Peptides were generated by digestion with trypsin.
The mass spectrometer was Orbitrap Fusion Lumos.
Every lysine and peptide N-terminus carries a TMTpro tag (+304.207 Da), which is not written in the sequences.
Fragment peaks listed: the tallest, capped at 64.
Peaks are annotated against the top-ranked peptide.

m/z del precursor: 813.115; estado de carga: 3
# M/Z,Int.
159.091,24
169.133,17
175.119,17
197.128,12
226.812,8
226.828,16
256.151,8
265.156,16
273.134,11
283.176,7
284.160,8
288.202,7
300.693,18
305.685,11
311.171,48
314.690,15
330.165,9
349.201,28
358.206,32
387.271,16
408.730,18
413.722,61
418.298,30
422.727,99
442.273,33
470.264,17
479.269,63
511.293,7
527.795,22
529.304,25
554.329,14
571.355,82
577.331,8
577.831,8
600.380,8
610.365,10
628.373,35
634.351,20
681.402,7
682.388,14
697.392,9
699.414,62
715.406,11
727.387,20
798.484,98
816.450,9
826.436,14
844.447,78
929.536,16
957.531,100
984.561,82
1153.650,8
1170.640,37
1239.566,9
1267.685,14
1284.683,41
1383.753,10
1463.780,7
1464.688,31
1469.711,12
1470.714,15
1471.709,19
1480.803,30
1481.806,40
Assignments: 159.091 = W immonium, 169.133 = internal-PV-CO, 175.119 = y1, 197.128 = internal-PV, 256.151 = b2-H2O 2+, 265.156 = b2 2+, 284.160 = internal-PSV, 288.202 = y2, 305.685 = b3-H2O 2+, 311.171 = internal-PVN, 314.690 = b3 2+, 330.165 = internal-SEL, 349.201 = b4-H2O 2+, 358.206 = b4 2+, 387.271 = y3, 413.722 = b5-H2O 2+, 422.727 = b5 2+, 442.273 = b1, 470.264 = b6-H2O 2+, 479.269 = b6 2+, 511.293 = b2-H2O, 527.795 = b7 2+, 529.304 = b2, 554.329 = y5-NH3, 571.355 = y5, 577.331 = b8 2+, 577.831 = b8 2+ iso1, 600.380 = a3, 610.365 = b3-H2O, 628.373 = b3, 634.351 = b9 2+, 681.402 = y6-H2O, 682.388 = y6-NH3, 697.392 = b4-H2O, 699.414 = y6, 715.406 = b4, 727.387 = b10 2+, 798.484 = y7, 816.450 = a5, 826.436 = b5-H2O, 844.447 = b5, 929.536 = a6, 957.531 = b6, 984.561 = y8, 1153.650 = b8, 1170.640 = y9, 1267.685 = b9, 1284.683 = y10, 1383.753 = y11, 1463.780 = y12-NH3, 1480.803 = y12, 1481.806 = y12 iso1
Ranked matches:
- HSVSELPVNWWVQPSVIR	firm, 99%
Mods: only the fixed ones
Formula: C107[13C]7H174N28[15N]2O29
Calculated mass: 2436.3239 Da
Bonds covered: 16 of 17
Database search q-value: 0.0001
Measured neutral mass: 2436.323 Da
Order not shown by the fragments: P14-S15